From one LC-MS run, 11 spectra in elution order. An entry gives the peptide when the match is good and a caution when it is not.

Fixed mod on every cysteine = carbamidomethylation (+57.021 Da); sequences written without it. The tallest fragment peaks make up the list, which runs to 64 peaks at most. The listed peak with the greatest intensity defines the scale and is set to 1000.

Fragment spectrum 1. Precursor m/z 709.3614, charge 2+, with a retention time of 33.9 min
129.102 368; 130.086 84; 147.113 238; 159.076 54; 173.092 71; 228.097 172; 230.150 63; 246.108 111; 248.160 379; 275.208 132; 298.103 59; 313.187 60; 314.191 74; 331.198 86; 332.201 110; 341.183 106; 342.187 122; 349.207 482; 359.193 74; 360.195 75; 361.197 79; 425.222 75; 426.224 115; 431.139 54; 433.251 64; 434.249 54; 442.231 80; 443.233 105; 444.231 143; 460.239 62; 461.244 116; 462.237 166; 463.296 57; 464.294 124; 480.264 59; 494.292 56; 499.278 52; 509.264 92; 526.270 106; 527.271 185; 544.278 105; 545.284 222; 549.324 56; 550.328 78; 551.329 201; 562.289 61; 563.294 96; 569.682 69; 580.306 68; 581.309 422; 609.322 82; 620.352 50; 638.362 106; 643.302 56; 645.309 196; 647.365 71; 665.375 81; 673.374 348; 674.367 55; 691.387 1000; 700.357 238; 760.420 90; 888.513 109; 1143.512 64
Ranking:
1. EADDVKEQIDKK: 0.90
Chemical formula: C59H100N16O24
Precursor error: -1.0 ppm
Assignments: 129.102 y1-H2O+, 130.086 y1-NH3+, 147.113 y1+, 173.092 a2+, 275.208 y2+, 298.103 b3-H2O+, 431.139 b4+, 494.292 y8++, 609.322 y10++, 700.357 precursor-H2O++, 760.420 y6+, 888.513 y7+, 1143.512 b10+

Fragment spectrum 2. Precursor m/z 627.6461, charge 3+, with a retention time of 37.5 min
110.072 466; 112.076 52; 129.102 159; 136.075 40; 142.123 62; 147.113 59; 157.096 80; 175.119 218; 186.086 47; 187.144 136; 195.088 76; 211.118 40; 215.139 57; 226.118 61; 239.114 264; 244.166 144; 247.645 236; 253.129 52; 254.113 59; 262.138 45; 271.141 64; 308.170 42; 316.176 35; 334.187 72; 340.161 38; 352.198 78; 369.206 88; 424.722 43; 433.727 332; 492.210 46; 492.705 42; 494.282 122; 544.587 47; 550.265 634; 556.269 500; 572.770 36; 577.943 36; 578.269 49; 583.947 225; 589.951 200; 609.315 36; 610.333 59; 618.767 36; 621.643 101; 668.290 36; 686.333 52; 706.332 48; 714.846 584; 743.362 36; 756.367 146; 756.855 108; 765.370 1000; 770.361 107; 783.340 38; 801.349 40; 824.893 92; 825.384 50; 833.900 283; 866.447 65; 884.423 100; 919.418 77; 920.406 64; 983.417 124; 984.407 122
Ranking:
1. ITHTGQVYDEKDYRR: 0.99
Chemical formula: C81H125N25O27
Precursor error: -0.6 ppm
Assignments: 110.072 immonium H, 136.075 immonium Y, 175.119 y1+, 186.086 int GQ, 187.144 a2+, 211.118 int TH-CO, 215.139 b2+, 239.114 int TH, 247.645 y3++, 334.187 b3-H2O+, 340.161 int THT, 352.198 b3+, 424.722 y6-H2O++, 433.727 y6++, 494.282 y3+, 556.269 y13+++, 572.770 b10++, 589.951 y14+++, 609.315 y4+, 621.643 precursor-H2O+++, 686.333 y10++, 706.332 y11-NH3++, 714.846 y11++, 756.367 y12-H2O++, 756.855 y12-NH3++, 765.370 y12++, 824.893 y13-H2O++, 825.384 y13-NH3++, 833.900 y13++, 866.447 y6+, 884.423 y14++

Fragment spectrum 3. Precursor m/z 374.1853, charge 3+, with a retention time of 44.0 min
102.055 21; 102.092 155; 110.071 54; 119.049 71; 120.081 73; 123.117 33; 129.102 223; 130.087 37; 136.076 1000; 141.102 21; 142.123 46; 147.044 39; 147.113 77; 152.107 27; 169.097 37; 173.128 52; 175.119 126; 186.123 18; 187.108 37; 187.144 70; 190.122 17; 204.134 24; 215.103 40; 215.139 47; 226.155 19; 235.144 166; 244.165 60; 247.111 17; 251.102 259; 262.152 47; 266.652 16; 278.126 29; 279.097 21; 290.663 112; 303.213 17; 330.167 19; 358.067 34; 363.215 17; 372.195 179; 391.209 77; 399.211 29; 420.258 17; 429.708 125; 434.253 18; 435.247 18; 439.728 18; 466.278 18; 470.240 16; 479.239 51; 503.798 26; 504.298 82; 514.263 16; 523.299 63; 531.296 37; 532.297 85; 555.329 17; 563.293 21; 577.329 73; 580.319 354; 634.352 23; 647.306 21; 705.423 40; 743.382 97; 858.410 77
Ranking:
1. YVDYGGYKR: 0.99
Chemical formula: C52H73N13O15
Precursor error: -0.7 ppm
Assignments: 136.076 immonium Y, 175.119 y1+, 187.108 int VD-CO, 215.103 int VD, 235.144 a2+, 251.102 int DY-CO, 262.152 y4++, 279.097 int DY, 290.663 y5++, 303.213 y2+, 372.195 y6++, 429.708 y7++, 466.278 y3+, 470.240 y8-H2O++, 479.239 y8++, 523.299 y4+, 563.293 y5-NH3+, 580.319 y5+, 743.382 y6+, 858.410 y7+

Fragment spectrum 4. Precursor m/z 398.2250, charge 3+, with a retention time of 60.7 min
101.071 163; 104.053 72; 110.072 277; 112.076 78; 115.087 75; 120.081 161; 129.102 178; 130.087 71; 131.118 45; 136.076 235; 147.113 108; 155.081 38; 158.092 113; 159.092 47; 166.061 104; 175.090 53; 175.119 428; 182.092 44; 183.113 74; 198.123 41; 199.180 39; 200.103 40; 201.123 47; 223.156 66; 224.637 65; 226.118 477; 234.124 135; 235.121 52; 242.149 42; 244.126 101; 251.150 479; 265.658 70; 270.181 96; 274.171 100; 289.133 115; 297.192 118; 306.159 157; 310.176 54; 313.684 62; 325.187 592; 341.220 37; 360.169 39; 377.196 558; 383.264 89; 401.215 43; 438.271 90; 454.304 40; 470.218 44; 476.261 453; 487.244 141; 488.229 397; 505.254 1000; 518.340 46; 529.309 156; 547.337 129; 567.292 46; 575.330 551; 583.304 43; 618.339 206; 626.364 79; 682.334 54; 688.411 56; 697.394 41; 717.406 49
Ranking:
1. LHPQVLQAMR: 0.99
Chemical formula: C52H89N17O13S
Precursor error: -1.2 ppm
Assignments: 101.071 immonium Q, 104.053 immonium M, 110.072 immonium H, 158.092 y1-NH3+, 175.119 y1+, 198.123 int PQ-CO, 200.103 int QA, 223.156 a2+, 226.118 int PQ, 242.149 int LQ, 251.150 b2+, 289.133 y2-NH3+, 306.159 y2+, 325.187 int PQV, 341.220 int QVL, 360.169 y3-NH3+, 377.196 y3+, 438.271 int PQVL, 476.261 b4+, 487.244 y4-H2O+, 488.229 y4-NH3+, 505.254 y4+, 547.337 a5+, 575.330 b5+, 618.339 y5+, 688.411 b6+, 717.406 y6+

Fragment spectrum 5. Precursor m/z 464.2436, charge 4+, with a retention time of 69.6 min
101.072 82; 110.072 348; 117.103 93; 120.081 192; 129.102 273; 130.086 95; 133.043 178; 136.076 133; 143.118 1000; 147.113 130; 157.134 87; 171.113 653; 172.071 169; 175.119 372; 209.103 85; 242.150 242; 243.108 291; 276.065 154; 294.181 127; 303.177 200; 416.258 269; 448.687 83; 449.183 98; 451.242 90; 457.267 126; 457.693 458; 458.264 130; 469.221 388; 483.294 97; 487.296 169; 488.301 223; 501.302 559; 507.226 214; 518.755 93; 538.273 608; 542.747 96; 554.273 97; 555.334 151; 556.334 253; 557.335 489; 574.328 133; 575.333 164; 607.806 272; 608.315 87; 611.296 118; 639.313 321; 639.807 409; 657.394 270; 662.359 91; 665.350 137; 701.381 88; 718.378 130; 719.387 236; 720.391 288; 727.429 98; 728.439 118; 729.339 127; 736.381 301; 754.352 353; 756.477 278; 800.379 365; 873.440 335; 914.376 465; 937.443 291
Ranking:
1. KTTGLVGLAVCDTPHER: 0.99
Chemical formula: C78H132N24O26S
Precursor error: -0.7 ppm
Assignments: 110.072 immonium H, 133.043 immonium C(cam), 175.119 y1+, 242.150 b5-H2O++, 448.687 y7-H2O++, 449.183 y7-NH3++, 457.693 y7++, 483.294 b5-H2O+, 501.302 b5+, 507.226 y8++, 538.273 y4+, 542.747 y9++, 608.315 b12++, 639.313 y5+, 657.394 b7+, 754.352 y6+, 914.376 y7+
Likely co-fragmented peptide: LGNAVHAM[Oxidation]IMYR [z=3] - 171.113 b2+, 469.221 y3+, 729.339 y5+, 800.379 y6+, 937.443 y7+

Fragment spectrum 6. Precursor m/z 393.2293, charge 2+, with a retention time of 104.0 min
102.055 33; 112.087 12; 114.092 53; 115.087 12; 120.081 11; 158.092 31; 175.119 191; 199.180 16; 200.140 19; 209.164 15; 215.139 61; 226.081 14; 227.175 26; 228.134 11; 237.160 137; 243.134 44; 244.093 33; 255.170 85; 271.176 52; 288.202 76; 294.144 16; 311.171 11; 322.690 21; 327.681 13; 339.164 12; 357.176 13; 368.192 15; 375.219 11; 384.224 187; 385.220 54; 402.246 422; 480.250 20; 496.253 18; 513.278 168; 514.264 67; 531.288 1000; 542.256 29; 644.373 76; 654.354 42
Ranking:
1. [Acetyl]-VLADLGR: 0.70
Assignments: 112.087 immonium R-NH3, 114.092 a1+, 158.092 y1-NH3+, 175.119 y1+, 227.175 a2+, 237.160 b2-H2O+, 255.170 b2+, 322.690 y6++, 357.176 int ADLG, 384.224 precursor-H2O++, 513.278 y5-H2O+, 514.264 y5-NH3+, 531.288 y5+, 644.373 y6+

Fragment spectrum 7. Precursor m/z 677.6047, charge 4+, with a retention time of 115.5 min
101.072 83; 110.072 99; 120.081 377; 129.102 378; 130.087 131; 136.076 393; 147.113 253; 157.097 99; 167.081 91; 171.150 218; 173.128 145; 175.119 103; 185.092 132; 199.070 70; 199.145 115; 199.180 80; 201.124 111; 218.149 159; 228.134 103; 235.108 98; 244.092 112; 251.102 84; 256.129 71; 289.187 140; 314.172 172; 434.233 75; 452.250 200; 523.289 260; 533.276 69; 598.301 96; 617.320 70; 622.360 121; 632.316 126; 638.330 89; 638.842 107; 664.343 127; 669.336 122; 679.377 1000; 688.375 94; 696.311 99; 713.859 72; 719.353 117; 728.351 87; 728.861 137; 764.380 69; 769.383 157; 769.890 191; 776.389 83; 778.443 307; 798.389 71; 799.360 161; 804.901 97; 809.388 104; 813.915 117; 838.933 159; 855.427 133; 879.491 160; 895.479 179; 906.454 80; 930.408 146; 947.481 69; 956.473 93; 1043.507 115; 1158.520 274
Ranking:
1. ESSEARKGFSYLVTATTTVGVAYAAK: 0.90
Chemical formula: C120H191N31O40
Precursor error: +1.2 ppm
Assignments: 120.081 immonium F, 129.102 y1-H2O+, 130.087 y1-NH3+, 136.076 immonium Y, 147.113 y1+, 157.097 int VG, 199.070 b2-H2O+, 201.124 y2-NH3+, 218.149 y2+, 228.134 int GVA, 235.108 int FS, 251.102 int SY, 289.187 y3+, 452.250 y4+, 523.289 y5+, 622.360 y6+, 669.336 b12-H2O++, 679.377 y7+, 719.353 b13-NH3++, 769.383 b14-H2O++, 769.890 b14-H2O++ iso1, 778.443 y8+, 804.901 b15-H2O++, 813.915 b15++, 855.427 b16-H2O++, 879.491 y9+, 906.454 b17-NH3++, 956.473 b18-H2O++

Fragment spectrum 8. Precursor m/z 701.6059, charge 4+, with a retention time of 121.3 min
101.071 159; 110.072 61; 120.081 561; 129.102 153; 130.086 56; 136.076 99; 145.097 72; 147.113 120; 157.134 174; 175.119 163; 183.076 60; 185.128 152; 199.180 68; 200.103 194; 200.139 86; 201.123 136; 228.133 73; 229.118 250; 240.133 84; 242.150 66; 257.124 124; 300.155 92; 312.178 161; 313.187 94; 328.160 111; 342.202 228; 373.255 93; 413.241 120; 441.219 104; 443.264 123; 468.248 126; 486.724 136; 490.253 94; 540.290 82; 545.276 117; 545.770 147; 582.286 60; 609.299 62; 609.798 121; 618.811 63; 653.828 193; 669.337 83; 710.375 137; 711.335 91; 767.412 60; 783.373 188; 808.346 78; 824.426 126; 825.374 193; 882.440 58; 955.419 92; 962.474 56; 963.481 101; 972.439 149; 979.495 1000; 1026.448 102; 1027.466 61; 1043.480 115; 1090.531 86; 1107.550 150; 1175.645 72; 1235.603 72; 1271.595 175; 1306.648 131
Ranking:
1. [Gln->pyro-Glu]-QKEVNENFAIDLIAQQPVNEVEHR: 0.99
Chemical formula: C122H191N35O41
Precursor error: +0.3 ppm
Assignments: 101.071 immonium Q, 110.072 immonium H, 120.081 immonium F, 157.134 int AI-CO, 175.119 y1+, 185.128 int AI, 200.103 int AQ, 201.123 int EV-CO, 229.118 int EV, 240.133 b2+, 257.124 int QQ, 300.155 int AID, 312.178 y2+, 313.187 int IAQ, 328.160 int AQQ, 342.202 int IDL, 413.241 int AIDL, 441.219 y3+, 468.248 b4+, 486.724 b8++, 490.253 y8++, 540.290 y4+, 545.276 y9-H2O++, 545.770 y9-NH3++, 582.286 b5+, 609.299 y10-H2O++, 609.798 y10-NH3++, 653.828 y11++, 669.337 y5+, 710.375 y12++, 711.335 b6+, 783.373 y6+, 808.346 b7-NH3+, 824.426 y14++, 825.374 b7+, 882.440 y7+, 955.419 b8-NH3+, 962.474 y8-NH3+, 972.439 b8+, 979.495 y8+, 1026.448 b9-NH3+, 1043.480 b9+, 1090.531 y9-NH3+, 1107.550 y9+, 1235.603 y10+, 1271.595 b11+, 1306.648 y11+

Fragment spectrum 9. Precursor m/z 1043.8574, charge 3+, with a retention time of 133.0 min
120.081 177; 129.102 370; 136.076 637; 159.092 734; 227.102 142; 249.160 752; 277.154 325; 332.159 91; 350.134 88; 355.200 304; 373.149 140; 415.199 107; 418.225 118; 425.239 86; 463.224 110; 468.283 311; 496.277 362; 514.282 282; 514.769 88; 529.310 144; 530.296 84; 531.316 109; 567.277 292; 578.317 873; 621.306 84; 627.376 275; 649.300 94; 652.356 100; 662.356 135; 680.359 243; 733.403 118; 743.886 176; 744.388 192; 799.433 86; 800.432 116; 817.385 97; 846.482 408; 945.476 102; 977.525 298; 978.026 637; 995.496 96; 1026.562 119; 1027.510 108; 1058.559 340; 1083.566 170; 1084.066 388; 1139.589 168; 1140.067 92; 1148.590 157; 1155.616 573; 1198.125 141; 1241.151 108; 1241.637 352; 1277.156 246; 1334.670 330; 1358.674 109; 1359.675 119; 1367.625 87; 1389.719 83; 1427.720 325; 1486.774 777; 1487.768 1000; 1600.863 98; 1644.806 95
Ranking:
1. YLWDASVEPDPEKIPSFPPDLGFPERK: 0.90
Chemical formula: C147H213N33O43
Precursor error: +0.3 ppm
Assignments: 120.081 immonium F, 129.102 y1-H2O+, 136.076 immonium Y, 159.092 immonium W, 227.102 int EP, 249.160 a2+, 277.154 b2+, 332.159 int PSF, 355.200 int PEK, 373.149 int WDA, 415.199 int LWD, 468.283 int PEKI, 529.310 y4+, 567.277 int PDPEK, 578.317 y10++, 621.306 a5+, 649.300 b5+, 680.359 int PDPEKI, 733.403 y6+, 743.886 y13++, 744.388 y13++ iso1, 800.432 y14++, 817.385 b7-H2O+, 846.482 y7+, 977.525 y17++, 978.026 y17++ iso1, 1027.510 b18-H2O++, 1058.559 y9+, 1083.566 y19++, 1084.066 y19++ iso1, 1139.589 y20-NH3++, 1155.616 y10+, 1241.151 y22++, 1389.719 y12+, 1486.774 y13+, 1487.768 y13+ iso1

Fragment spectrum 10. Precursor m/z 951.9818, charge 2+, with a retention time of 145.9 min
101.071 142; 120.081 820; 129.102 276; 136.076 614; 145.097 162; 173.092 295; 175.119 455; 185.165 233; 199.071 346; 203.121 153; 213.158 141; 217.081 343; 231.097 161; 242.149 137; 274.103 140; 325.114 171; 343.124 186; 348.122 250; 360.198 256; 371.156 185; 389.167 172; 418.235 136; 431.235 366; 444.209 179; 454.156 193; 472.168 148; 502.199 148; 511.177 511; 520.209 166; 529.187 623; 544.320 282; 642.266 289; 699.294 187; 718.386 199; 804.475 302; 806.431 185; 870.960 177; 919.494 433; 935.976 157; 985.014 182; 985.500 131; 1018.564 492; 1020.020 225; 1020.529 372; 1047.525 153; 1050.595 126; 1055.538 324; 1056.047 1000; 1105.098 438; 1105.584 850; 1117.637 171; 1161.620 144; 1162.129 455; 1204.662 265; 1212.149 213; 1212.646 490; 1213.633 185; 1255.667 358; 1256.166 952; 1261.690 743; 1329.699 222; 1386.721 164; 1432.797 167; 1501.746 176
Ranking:
1. [Gln->pyro-Glu]-QSGSEGLGSVVDFLLANAR: 0.99
Chemical formula: C82H131N23O29
Precursor error: +0.4 ppm
Assignments: 101.071 immonium Q, 120.081 immonium F, 175.119 y1+, 199.071 b2+, 274.103 int GSE, 325.114 b4-H2O+, 343.124 b4+, 360.198 y3+, 431.235 y4+, 454.156 b5-H2O+, 472.168 b5+, 511.177 b6-H2O+, 529.187 b6+, 544.320 y5+, 642.266 b7+, 699.294 b8+, 804.475 y7+, 919.494 y8+, 1018.564 y9+, 1117.637 y10+, 1204.662 y11+, 1261.690 y12+

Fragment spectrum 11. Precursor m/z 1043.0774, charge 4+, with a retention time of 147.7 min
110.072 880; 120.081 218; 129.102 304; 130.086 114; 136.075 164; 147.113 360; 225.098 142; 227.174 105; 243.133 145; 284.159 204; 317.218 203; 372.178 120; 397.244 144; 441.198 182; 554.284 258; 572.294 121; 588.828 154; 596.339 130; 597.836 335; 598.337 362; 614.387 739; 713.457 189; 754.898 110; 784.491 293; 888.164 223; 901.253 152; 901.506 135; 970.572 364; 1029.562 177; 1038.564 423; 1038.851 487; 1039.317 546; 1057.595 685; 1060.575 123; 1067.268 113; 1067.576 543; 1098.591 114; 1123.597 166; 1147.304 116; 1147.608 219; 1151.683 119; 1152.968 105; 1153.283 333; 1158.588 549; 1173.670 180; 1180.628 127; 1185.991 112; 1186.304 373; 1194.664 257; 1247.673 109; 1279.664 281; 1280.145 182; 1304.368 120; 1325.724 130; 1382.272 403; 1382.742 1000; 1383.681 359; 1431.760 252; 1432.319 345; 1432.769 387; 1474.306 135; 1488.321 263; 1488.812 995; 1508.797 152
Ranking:
1. LLEVDNRVVLPMELPIRMLISSEDVLHSWAVPSLGLK: 0.90
Chemical formula: C189H314N48O53S2
Precursor error: +0.3 ppm
Assignments: 110.072 immonium H, 129.102 y1-H2O+, 130.086 y1-NH3+, 147.113 y1+, 227.174 b2+, 284.159 int VPS, 317.218 y3+, 397.244 int VPSL, 588.828 y11-H2O++, 597.836 y11++, 598.337 y11++ iso1, 614.387 y6+, 713.457 y7+, 784.491 y8+, 970.572 y9+, 1038.564 precursor-H2O++++, 1057.595 y10+, 1151.683 b10+, 1194.664 y11+, 1431.760 b25++, 1488.321 b26++, 1508.797 b13+

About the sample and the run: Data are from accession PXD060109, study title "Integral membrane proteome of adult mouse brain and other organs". The sample was obtained from Mus musculus. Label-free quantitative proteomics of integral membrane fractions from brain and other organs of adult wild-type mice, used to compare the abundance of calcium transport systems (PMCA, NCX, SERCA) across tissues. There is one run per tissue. Sample details: genotype: wild type; material: heart; extract: integral membrane fraction (carbonate-extracted); time: adult. Proteolysis: trypsin.